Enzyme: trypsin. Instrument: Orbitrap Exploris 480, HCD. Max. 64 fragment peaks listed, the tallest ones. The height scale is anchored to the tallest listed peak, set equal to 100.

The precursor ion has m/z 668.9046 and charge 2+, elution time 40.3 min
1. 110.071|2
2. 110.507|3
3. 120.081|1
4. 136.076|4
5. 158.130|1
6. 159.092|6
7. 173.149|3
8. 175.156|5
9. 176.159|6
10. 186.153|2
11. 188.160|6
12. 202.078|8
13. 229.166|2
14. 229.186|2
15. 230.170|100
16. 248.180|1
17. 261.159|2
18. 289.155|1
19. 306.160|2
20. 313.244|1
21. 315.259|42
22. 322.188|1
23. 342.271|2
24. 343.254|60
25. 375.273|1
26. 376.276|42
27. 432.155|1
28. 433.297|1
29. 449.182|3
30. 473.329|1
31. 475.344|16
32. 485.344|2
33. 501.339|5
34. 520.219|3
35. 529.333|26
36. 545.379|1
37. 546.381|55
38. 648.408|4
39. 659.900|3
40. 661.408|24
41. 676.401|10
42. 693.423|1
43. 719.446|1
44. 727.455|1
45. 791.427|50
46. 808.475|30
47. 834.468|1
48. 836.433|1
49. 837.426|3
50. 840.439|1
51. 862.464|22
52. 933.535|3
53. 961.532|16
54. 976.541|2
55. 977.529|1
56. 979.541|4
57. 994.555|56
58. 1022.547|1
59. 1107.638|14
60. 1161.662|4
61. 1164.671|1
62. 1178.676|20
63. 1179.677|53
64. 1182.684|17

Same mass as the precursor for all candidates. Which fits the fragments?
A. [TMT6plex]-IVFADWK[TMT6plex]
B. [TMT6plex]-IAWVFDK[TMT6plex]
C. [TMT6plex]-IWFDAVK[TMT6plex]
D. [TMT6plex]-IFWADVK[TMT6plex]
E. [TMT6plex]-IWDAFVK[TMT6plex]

The answer is [TMT6plex]-IWFDAVK[TMT6plex], option C. Matched b and y ions: 4 for A, 4 for B, 12 for C, 8 for D and 8 for E.

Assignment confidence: confident
Peak annotations: immonium F = 120.081, immonium W = 159.092, whole tag = 230.170, a_1 = 315.259, b_1 = 343.254, y_1 = 376.276, WFD internal = 449.182, y_2 = 475.344, a_2 = 501.339, WFDA internal = 520.219, b_2 = 529.333, y_3 = 546.381, a_3 = 648.408, precursor-18^2+ = 659.900, y_4 = 661.408, b_3 = 676.401, b_4 = 791.427, y_5 = 808.475, a_5 = 834.468, b_5 = 862.464, a_6 = 933.535, b_6 = 961.532, y_6-18 = 976.541, y_6-17 = 977.529, y_6 = 994.555